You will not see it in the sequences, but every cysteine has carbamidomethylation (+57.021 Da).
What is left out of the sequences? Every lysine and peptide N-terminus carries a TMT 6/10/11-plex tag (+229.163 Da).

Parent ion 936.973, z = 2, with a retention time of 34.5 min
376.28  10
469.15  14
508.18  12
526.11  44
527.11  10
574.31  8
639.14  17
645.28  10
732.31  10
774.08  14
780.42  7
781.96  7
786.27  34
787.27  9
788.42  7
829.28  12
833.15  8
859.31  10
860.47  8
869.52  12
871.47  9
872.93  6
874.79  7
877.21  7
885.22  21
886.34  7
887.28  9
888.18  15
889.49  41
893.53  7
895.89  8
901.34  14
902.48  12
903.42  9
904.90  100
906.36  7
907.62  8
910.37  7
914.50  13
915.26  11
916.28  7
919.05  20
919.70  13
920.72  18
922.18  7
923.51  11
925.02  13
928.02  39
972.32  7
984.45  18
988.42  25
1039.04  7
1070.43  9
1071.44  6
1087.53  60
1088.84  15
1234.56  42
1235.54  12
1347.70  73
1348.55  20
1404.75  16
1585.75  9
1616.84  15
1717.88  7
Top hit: CLAAEDVVFIGPDTH
How sure: 0.99
Modified residues: only the fixed ones | Elemental formula: C80[13C]4H130N19[15N]O26S | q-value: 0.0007 | Protein's organism: Homo sapiens | Measured neutral mass: 1871.931 Da
Explained peaks:
mz,ion
469.15,y4
508.18,y5-H2O
526.11,y5
527.11,y5 iso1
574.31,b3
639.14,y6
645.28,b4
786.27,y7
787.27,y7 iso1
871.47,b6-H2O
885.22,y8
886.34,y8 iso1
889.49,b6
928.02,p-H2O(2+)
984.45,y9
988.42,b7
1087.53,b8
1234.56,b9
1235.54,b9 iso1
1347.70,b10
1348.55,b10 iso1
1404.75,b11
1616.84,b13
1717.88,b14

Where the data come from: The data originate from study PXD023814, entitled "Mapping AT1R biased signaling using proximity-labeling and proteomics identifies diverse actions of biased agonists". Species: Homo sapiens. Conditions of this sample: material: cells (streptavidin-enriched proximity-labeled proteins); genotype: doxycycline-inducible AT1R-APEX overexpression; extract: biotin-streptavidin enrichment; method: TMT multiplexed labeling, Orbitrap. Digestion enzyme: trypsin. Precursor fragmentation: CID. The fragment scans are low resolution (about ±0.5 m/z).